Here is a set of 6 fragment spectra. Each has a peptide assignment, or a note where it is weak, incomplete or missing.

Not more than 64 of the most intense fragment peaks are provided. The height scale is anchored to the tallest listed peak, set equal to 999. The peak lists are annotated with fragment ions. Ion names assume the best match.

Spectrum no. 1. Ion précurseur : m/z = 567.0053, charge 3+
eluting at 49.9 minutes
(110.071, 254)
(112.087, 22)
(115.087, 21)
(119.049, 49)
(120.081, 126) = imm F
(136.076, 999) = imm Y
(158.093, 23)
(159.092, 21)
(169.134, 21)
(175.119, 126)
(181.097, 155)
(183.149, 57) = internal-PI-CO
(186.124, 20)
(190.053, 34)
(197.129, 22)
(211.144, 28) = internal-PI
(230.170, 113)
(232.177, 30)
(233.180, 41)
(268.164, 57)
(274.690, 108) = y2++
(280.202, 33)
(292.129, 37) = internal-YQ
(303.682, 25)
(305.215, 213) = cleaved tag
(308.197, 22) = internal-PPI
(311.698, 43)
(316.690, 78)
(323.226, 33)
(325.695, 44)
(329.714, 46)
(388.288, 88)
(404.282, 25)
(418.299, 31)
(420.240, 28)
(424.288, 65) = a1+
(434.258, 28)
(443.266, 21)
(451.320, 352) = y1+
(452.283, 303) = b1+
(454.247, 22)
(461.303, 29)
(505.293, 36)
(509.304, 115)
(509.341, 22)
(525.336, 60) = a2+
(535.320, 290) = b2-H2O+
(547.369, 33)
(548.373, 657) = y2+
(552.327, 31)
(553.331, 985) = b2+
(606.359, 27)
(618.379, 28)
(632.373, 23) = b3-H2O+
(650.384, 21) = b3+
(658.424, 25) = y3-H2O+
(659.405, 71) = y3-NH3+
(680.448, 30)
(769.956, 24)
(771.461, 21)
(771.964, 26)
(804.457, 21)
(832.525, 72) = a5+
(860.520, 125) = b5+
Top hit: [TMTpro]-FTPPIYQPK[TMTpro] - very strong
Share of listed intensity explained: 70% | Source protein: Large ribosomal subunit protein mL45 (MRPL45, Q9BRJ2)

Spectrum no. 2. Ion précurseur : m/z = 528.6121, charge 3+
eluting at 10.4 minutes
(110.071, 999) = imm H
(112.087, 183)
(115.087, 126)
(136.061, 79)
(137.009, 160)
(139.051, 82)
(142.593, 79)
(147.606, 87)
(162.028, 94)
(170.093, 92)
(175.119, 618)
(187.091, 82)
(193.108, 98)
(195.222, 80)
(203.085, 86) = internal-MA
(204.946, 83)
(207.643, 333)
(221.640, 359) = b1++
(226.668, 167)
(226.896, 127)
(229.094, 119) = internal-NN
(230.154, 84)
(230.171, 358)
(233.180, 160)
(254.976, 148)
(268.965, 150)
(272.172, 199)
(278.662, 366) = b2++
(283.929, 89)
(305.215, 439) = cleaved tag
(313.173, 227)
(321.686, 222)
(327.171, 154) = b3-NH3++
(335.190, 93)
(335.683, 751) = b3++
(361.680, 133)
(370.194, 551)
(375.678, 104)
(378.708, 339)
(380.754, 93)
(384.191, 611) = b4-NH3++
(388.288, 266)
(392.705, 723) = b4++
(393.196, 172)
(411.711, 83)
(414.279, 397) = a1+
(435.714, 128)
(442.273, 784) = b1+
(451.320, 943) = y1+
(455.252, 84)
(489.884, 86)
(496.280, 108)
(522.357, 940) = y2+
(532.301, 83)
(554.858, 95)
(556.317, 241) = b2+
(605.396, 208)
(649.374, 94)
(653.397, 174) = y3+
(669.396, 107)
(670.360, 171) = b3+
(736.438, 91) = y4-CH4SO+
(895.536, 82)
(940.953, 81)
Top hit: [TMTpro]-HNNNM[Oxidation]MAK[TMTpro] - moderate; alternatively [TMTpro]-HNNNMM[Oxidation]AK[TMTpro] - very weak
The peaks do not settle the modification site.
Source protein: Cytospin-B (SPECC1, Q5M775)

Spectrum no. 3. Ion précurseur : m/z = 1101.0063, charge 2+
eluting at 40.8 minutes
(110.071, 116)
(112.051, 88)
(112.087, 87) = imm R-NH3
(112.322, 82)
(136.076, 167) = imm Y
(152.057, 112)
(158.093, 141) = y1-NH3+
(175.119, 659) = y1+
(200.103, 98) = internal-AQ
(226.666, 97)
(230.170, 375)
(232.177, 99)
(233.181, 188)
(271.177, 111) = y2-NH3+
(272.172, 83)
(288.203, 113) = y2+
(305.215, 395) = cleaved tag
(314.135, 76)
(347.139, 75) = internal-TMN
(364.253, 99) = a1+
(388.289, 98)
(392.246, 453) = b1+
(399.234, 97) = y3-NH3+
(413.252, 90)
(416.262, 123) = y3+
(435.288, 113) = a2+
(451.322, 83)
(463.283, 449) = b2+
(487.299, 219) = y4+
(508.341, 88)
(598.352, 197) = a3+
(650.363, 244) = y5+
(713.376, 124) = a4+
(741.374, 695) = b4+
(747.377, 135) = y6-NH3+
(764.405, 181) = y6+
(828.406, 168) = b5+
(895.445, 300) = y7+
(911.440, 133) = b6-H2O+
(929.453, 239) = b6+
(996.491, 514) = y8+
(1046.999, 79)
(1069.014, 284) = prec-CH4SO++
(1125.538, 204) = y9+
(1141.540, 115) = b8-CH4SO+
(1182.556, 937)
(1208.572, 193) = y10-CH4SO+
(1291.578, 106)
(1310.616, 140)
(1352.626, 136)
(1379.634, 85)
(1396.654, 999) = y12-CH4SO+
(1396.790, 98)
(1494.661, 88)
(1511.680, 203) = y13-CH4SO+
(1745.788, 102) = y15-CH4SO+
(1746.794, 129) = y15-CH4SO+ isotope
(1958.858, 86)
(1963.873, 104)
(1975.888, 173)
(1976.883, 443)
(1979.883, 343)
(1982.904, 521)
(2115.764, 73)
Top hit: [TMTpro]-SAYDSTM[Oxidation]ETMNYAQIR - very strong
Share of listed intensity explained: 63% | Source protein: ATP-citrate synthase (ACLY, P53396)

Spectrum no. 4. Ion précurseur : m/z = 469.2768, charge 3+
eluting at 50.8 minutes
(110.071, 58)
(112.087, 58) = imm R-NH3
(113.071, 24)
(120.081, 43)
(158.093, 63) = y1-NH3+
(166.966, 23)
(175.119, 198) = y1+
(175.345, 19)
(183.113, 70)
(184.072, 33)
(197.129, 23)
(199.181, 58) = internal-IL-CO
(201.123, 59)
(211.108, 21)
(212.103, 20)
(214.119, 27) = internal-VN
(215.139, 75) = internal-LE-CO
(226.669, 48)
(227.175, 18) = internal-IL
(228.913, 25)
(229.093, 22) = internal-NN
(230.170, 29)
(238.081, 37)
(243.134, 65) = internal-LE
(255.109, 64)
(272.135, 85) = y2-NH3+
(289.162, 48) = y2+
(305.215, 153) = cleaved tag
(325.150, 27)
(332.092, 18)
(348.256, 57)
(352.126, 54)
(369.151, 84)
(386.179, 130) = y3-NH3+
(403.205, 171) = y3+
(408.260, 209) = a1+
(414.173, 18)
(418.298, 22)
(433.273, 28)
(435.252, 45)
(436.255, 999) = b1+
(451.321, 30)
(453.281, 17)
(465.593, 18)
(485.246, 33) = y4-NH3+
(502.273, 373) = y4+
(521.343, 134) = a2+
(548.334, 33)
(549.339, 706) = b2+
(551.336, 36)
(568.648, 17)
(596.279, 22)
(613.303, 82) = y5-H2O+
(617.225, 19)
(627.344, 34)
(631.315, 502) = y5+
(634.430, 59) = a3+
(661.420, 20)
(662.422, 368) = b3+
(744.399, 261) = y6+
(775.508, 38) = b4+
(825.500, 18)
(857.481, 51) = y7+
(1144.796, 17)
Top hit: [TMTpro]-MILLEVNNR - very strong
Share of listed intensity explained: 80% | Source protein: Actin-related protein 2/3 complex subunit 2 (ARPC2, O15144)

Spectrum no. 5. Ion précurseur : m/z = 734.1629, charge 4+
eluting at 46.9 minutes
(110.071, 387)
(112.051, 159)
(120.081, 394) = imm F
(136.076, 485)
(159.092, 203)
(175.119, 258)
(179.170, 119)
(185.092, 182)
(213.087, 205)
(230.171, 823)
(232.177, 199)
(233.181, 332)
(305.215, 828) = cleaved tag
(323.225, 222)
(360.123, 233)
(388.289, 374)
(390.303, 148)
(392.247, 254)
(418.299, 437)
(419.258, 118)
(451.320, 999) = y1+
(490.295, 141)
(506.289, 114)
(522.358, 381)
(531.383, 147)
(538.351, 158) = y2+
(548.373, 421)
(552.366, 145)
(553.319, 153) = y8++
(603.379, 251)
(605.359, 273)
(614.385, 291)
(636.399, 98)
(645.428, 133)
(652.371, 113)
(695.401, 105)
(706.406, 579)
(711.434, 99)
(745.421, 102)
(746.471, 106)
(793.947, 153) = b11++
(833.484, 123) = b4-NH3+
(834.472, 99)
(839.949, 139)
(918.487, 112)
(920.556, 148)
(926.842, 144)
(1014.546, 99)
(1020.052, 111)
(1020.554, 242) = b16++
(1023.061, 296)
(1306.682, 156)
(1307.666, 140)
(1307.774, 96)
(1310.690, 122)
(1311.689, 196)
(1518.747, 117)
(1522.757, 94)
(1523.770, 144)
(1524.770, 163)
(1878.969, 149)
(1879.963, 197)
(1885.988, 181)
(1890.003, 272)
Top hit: [TMTpro]-FLREPVVTPQDLEGPGRAESK[TMTpro] - strong
Share of listed intensity explained: 21% | Source protein: Microtubule-associated protein 1S (MAP1S, Q66K74)

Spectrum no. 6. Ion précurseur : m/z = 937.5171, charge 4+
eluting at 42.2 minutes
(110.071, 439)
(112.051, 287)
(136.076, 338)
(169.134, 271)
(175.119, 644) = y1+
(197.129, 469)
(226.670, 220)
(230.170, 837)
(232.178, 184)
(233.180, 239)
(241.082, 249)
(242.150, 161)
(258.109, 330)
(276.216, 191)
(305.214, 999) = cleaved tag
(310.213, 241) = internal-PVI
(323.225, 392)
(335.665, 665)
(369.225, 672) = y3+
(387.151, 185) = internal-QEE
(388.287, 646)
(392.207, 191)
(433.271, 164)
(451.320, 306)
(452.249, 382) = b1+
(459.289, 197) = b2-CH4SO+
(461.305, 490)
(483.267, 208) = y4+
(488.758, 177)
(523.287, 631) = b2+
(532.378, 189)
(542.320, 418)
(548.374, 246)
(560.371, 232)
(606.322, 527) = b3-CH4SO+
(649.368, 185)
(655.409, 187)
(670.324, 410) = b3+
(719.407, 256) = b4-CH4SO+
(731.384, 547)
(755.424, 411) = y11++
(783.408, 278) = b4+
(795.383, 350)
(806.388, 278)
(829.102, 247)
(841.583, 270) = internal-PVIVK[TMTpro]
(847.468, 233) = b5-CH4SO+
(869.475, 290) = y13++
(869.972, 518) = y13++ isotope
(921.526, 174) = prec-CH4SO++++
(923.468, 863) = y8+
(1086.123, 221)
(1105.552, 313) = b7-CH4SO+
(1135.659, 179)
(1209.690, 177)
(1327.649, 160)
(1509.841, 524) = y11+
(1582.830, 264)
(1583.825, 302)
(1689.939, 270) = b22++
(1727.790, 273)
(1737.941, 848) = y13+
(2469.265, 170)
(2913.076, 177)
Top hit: [TMTpro]-M[Oxidation]AM[Oxidation]LQEEPVIVK[TMTpro]PMPGK[TMTpro]PNTQNPPR - strong
Share of listed intensity explained: 46% | Source protein: Transport and Golgi organization protein 1 homolog (MIA3, Q5JRA6)

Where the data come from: Species of origin: Homo sapiens. The proteins underwent trypsin digestion. Instrument: Orbitrap Exploris 480; fragmentation: HCD.